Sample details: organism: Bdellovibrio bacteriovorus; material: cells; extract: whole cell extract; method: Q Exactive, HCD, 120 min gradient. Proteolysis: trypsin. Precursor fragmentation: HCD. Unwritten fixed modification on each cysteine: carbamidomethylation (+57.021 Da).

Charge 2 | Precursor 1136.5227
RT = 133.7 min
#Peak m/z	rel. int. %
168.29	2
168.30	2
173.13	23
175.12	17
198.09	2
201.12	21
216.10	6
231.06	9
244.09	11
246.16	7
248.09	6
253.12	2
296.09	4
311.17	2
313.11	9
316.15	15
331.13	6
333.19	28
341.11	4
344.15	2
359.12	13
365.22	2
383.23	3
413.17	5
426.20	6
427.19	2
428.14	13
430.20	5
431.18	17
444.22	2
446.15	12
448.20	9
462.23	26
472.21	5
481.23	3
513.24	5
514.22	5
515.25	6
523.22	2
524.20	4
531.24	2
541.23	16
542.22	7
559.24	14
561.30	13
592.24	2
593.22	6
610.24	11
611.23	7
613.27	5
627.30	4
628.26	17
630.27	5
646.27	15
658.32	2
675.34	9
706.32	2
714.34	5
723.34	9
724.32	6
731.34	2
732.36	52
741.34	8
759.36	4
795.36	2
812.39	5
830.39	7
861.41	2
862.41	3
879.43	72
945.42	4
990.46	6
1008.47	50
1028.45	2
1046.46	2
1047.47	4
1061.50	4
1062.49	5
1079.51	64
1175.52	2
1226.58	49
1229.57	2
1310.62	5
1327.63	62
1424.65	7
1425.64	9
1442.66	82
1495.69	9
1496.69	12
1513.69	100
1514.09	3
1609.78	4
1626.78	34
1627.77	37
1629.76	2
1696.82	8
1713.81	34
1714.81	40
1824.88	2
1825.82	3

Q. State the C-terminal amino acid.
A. R = arginine.

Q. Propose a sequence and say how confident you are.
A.
  SLDDQSLADTFAEFGNVESAR (0.99)

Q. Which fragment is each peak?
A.
a2 173.13
y1 175.12
QS-18 internal 198.09
b2 201.12
QS internal 216.10
DD internal 231.06
DQ internal 244.09
y2 246.16
DQS-18 internal 313.11
b3 316.15
DQS internal 331.13
y3 333.19
LDD internal 344.15
DDQ internal 359.12
b4-18 413.17
NVES internal 430.20
b4 431.18
y4-18 444.22
DDQS internal 446.15
y4 462.23
LDDQ internal 472.21
a5 531.24
b5-18 541.23
b5 559.24
y5 561.30
b6-18 628.26
b6 646.27
y6-17 658.32
y6 675.34
y7 732.36
b7-18 741.34
b7 759.36
b8-18 812.39
b8 830.39
y8-18 861.41
y8-17 862.41
y8 879.43
b9 945.42
y9-18 990.46
y9 1008.47
b10-18 1028.45
b10 1046.46
y10-18 1061.50
y10-17 1062.49
y10 1079.51
b11-18 1175.52
y11 1226.58
y12 1327.63
y13-18 1424.65
y13-17 1425.64
y13 1442.66
y14-18 1495.69
y14-18 13C 1496.69
y14 1513.69
y15 1626.78
y15 13C 1627.77
y16 1713.81
y16 13C 1714.81

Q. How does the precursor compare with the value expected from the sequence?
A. By calculation the m/z is 1136.5218, which means an error of +0.8 ppm.

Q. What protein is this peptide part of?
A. RNA-binding protein (B9G79_11775, A0A1Z3N9T6, Bdellovibrio bacteriovorus), residues 13 to 33.